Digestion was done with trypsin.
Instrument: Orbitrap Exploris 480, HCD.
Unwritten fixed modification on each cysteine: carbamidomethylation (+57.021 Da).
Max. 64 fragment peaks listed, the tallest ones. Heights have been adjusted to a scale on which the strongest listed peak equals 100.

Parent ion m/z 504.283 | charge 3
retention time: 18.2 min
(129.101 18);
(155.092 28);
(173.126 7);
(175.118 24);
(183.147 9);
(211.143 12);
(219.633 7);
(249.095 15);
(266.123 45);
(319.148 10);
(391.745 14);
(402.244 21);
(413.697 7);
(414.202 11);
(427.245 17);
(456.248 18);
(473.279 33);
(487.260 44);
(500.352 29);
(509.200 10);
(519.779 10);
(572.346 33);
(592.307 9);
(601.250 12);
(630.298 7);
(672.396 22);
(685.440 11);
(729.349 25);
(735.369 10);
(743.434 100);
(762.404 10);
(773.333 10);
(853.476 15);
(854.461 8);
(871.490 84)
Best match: VRDDDKPLVAGVAR
Confidence: very strong
PTMs: none
Formula: C64H111N21O21
Share of listed intensity explained: 25%
Cleavages seen: 6 of 13
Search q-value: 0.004
Observed mass: 1509.827 Da
Assignments:
- 175.118: y1
- 402.244: y4
- 473.279: y5
- 572.346: y6
- 391.745: y8 2+
- 601.250: b5
- 729.349: b6
- 519.779: b9 2+
- 456.248: y5-NH3